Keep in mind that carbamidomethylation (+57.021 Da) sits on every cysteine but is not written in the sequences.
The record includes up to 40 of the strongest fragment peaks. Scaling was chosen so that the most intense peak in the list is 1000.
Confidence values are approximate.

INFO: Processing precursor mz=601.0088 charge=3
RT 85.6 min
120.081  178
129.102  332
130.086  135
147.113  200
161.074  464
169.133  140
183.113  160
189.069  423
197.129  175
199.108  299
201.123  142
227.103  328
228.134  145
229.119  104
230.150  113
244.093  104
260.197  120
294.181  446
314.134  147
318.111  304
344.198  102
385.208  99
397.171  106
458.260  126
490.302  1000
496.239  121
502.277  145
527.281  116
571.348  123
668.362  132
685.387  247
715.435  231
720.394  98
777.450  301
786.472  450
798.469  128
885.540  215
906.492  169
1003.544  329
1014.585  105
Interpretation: TKEVINIPESTVPVFK, probability 99%
Mods: none | Molecular formula: C83H137N19O25 | Theoretical neutral mass: 1800.0033 Da | Mass error: +0.7 ppm | Matched intensity: 66% | Cleavages seen: 11 of 15 | Neutral mass: 1800.005 Da
Ions assigned:
* 120.081 = imm F
* 129.102 = y1-H2O
* 130.086 = y1-NH3
* 147.113 = y1
* 183.113 = int TV-H2O
* 197.129 = y3++
* 199.108 = int PE-CO
* 201.123 = int TV
* 227.103 = int PE
* 228.134 = int IN
* 229.119 = int EV
* 230.150 = b2
* 294.181 = y2
* 314.134 = int PES
* 344.198 = int PVF
* 385.208 = int STVP
* 458.260 = b4
* 490.302 = y4
* 502.277 = y9++
* 571.348 = b5
* 668.362 = b6-NH3
* 685.387 = b6
* 777.450 = y7
* 798.469 = b7
* 906.492 = y8
* 1003.544 = y9
Likely co-fragmented peptide: GMEVAIDQVLK, charge 2, m/z 601.83; its peaks: b2 189.069, y2 260.197, b3 318.111, y6 715.435, y7 786.472, y8 885.540, y9 1014.585

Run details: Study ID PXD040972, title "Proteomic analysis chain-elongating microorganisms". Protease used: trypsin. The spectra come from Q Exactive, and fragmentation was by HCD.